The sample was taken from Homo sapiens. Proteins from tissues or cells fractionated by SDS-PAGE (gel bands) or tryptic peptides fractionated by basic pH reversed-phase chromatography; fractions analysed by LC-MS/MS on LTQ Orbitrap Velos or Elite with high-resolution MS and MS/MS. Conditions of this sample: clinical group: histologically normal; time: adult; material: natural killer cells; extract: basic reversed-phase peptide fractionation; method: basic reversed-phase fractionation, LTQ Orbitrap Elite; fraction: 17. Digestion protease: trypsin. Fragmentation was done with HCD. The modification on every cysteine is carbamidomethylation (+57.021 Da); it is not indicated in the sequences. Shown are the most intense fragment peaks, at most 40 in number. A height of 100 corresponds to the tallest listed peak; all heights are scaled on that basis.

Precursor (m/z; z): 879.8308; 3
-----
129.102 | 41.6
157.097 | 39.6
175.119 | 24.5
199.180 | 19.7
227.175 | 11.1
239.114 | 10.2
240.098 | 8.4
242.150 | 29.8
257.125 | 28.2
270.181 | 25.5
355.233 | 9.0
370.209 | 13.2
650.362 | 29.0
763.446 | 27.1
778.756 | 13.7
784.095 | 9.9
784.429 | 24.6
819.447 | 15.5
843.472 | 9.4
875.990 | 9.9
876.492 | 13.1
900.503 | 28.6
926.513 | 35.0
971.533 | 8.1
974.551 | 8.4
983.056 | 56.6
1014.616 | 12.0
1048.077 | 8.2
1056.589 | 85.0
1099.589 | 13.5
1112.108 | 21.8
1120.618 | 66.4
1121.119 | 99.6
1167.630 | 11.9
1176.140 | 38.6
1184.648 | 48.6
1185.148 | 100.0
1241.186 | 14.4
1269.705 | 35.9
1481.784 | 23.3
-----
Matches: {"[Carbamyl]-LIQQFLTLRPDQQLHIFNTLR": "99%"}
Mods: carbamylation on the N-terminus; Calculated mass: 2636.4551 Da; Neutral mass: 2636.471 Da; Order taken from the database: P10-D11, Q12-L14, F17-L20
Labelled peaks: 1185.148: y_19^2 isotope; 1121.119: y_18^2 isotope; 1056.589: y_17^2; 1120.618: y_18^2; 983.056: y_16^2; 1184.648: y_19^2; 129.102: a_1; 157.097: b_1; 1176.140: y_19-NH3^2; 1269.705: y_10; 926.513: y_15^2; 242.150: int(IQ); 650.362: y_5; 900.503: y_7; 257.125: int(QQ); 763.446: y_6; 270.181: b_2; 175.119: y_1; 1481.784: y_12; 1112.108: y_18-NH3^2; 819.447: y_13^2; 1241.186: y_20^2; 370.209: int(IQQ); 876.492: y_14^2 isotope; 875.990: y_14^2; 1048.077: y_17-NH3^2